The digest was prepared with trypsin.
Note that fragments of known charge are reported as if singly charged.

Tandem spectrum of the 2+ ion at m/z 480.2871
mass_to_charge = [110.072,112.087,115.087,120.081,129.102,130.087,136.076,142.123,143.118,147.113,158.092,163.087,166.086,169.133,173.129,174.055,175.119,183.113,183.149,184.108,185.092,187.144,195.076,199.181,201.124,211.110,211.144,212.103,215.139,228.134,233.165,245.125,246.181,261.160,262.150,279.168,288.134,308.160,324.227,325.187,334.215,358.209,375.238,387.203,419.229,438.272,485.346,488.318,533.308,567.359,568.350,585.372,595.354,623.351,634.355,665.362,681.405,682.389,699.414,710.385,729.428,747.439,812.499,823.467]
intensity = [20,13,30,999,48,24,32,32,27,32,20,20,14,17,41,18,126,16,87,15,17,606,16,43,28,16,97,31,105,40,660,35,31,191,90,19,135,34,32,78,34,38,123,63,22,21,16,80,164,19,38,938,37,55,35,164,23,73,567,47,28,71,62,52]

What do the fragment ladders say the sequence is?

Since the precursor at m/z 480.2871 has charge 2+, its neutral mass is 958.560 Da.

We read the y series from the C-terminus, starting from water plus a proton (19.018):
y1 175.119: +156.101 = R
y2 262.150: +87.031 = S
y3 375.238: +113.088 = L/I
y4 488.318: +113.080 = L/I
y5 585.372: +97.054 = P
y6 699.414: +114.042 = N
y7 812.499: +113.085 = L/I
Last y ion to whole peptide (MH+): 147.07 = F

Peptide match FLNPIISR; calc. mass 958.560 Da. The masses do not tell L from I, so that choice is not read from the ladders.

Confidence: secure, 99%
Annotation: 175.119 [y1], 262.150 [y2], 375.238 [y3], 488.318 [y4], 585.372 [y5], 699.414 [y6], 812.499 [y7], 261.160 [b2], 158.092 [y1-17], 245.125 [y2-17], 358.209 [y3-17], 567.359 [y5-18], 568.350 [y5-17], 682.389 [y6-17], 233.165 [a2], 173.129 [int. IS-28], 183.113 [int. IS-18], 183.149 [int. PI-28], 184.108 [int. NP-28], 201.124 [int. IS], 211.144 [int. PI], 212.103 [int. NP], 228.134 [int. LN], 324.227 [int. PII], 325.187 [int. LNP], 438.272 [int. LNPI], 112.087 [Imm-R-17], 120.081 [Imm-F]